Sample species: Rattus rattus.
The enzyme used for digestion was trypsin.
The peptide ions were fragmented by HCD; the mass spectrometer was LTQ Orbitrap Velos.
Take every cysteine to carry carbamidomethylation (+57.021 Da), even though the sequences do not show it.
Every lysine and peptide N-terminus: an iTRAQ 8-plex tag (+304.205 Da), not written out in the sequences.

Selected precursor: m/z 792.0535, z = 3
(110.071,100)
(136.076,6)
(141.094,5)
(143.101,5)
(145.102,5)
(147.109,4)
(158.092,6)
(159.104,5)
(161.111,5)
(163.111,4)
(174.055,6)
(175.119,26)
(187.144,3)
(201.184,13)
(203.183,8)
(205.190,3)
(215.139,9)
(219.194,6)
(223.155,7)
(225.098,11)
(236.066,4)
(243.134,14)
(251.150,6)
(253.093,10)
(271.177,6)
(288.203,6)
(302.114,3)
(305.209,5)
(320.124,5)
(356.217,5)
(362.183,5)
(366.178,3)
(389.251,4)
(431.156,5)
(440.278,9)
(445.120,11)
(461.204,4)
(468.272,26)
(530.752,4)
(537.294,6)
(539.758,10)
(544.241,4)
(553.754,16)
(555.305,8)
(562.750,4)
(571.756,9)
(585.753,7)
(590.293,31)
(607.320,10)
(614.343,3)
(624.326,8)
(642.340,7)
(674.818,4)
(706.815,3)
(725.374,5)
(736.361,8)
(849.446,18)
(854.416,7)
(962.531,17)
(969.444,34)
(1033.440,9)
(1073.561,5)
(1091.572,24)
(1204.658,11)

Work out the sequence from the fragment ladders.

Precursor neutral mass is 2373.139 Da (m/z 792.0535, charge state 3+).

y series, C-terminal end first, starting from the mass of water plus a proton (19.018):
y1 175.119: +156.101 = R
y2 288.203: +113.084 = L/I
y3 389.251: +101.048 = T
y? 607.320: +218.069 = a mass that would fit A + M(+15.99), or M + S
y? 736.361: +129.041 = E
y? 849.446: +113.085 = L/I
y? 962.531: +113.085 = L/I
y? 1091.572: +129.041 = E
y? 1204.658: +113.086 = L/I
MH+ - last y ion: 1169.49 = a stretch of undetermined residues

From the N-terminus, the b series, with one proton (1.007) as its origin:
b1 468.272: +467.265 = Y with the terminal +304.21
b2 555.305: +87.033 = S
b3 642.340: +87.035 = S
b? 1033.440: +391.100 = a stretch of undetermined residues

Across the two ladders, b 1033.440 to the complement of y 1204.658: 137.06 = H

Sequence with mass gaps: YSS(391.100 Da)HLELLE(218.069 Da)TLR. Mass does not tell L from I, so L stands for either.

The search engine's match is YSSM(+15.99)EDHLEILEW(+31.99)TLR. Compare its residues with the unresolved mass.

M(+15.99)ED weighs 391.105, for the gap of 391.100.
W(+31.99) weighs 218.069, for the gap of 218.069.
Whole peptide: calculated 2373.147 Da, measured 2373.139.

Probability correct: 90%
Labelled peaks: 110.07 (imm H), 969.44 (b6-CH4SO), 590.29 (y4-NH3), 468.27 (b1), 175.12 (y1), 1091.57 (y8), 849.45 (y6), 962.53 (y7), 243.13 (int(LE)), 225.10 (int(DH-CO)), 1204.66 (y9), 607.32 (y4), 253.09 (int(DH)), 440.28 (a1), 1033.44 (b6), 215.14 (int(TL)), 736.36 (y5), 624.33 (b3-H2O), 555.31 (b2), 854.42 (b5-CH4SO), 223.16 (int(HL-CO)), 642.34 (b3), 585.75 (b7 2+), 136.08 (imm Y), 251.15 (int(HL)), 537.29 (b2-H2O), 158.09 (y1-NH3), 271.18 (y2-NH3), 288.20 (y2), 356.22 (int(LEI)), 305.21 (whole tag), 725.37 (b4-CH4SO), 320.12 (int(W(+31.99)T)), 1073.56 (y8-H2O), 389.25 (y3), 461.20 (int(LEW(+31.99))), 187.14 (int(TL-CO)), 614.34 (a3), 302.11 (int(W(+31.99)T-H2O)), 706.82 (b9 2+), 366.18 (int(DHL))